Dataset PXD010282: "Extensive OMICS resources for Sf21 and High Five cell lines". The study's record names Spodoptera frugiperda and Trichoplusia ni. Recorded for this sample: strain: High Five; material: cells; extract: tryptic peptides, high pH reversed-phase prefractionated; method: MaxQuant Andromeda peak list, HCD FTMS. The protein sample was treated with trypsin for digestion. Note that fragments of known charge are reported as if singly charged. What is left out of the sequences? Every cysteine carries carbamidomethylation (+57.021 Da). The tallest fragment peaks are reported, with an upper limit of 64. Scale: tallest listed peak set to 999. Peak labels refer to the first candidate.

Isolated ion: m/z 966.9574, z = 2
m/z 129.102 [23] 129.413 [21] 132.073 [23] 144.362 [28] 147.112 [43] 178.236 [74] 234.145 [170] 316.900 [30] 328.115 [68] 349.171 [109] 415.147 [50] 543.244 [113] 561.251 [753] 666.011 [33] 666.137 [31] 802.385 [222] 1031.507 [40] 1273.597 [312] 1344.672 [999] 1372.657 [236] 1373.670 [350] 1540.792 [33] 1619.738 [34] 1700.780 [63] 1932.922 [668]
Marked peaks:
147.112,y1 +K
234.145,y2 +S
349.171,y3 +D
561.251,y5 +PD
802.385,b7
1273.597,b11
1372.657,b12 +V
129.102,y1-H2O
543.244,y5-H2O
1344.672,a12
328.115,PDD internal
415.147,PDDS internal
1373.670,b12 13C
Rank 1: TRPANFDVEWGVPDDSK
Estimated confidence: 0.90
Mods: none | Formula: C85H125N23O29 | Theoretical neutral mass: 1931.9014 Da | Precursor mass error: -0.6 ppm | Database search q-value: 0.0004 | Organism: Trichoplusia ni | Precursor neutral mass: 1931.900 Da | Order taken from the database: T1-D7, V8-G11, P13-D14